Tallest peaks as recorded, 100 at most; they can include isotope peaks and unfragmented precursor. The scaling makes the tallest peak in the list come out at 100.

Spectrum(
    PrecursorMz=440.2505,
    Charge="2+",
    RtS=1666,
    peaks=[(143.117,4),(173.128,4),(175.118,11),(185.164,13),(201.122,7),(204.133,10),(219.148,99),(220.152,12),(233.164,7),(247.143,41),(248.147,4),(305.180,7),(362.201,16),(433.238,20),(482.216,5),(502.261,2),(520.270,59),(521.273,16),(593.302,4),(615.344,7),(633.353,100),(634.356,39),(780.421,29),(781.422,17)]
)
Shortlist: {"VFLSAGTGK": 0.99}
Elemental formula: C40H66N10O12; Precursor mass error: +0.3 ppm; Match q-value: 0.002; Precursor neutral mass: 878.486 Da; Residues whose order the peaks leave open: G8-K9
What each peak is: 173.13: internal LS-CO, 201.12: internal LS, 204.13: y2, 219.15: a2, 220.15: a2 isotope, 247.14: b2, 248.15: b2 isotope, 305.18: y3, 362.20: y4, 433.24: y5, 502.26: y6-H2O, 520.27: y6, 521.27: y6 isotope, 615.34: y7-H2O, 633.35: y7, 634.36: y7 isotope, 780.42: y8, 781.42: y8 isotope

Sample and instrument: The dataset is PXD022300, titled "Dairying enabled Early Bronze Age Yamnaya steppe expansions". Ancient dental calculus from individuals of the western Eurasian steppe, from the Eneolithic to the Late Bronze Age, was analysed by shotgun palaeoproteomics. The aim was to detect dietary milk proteins and their animal source, and to test whether dairying began at the start of the Early Bronze Age. Each run is one individual's calculus extract. Experimental condition: organism: Homo sapiens; material: dental calculus (ancient). Peptides were generated by digestion with trypsin. The peptides were measured on Q Exactive HF.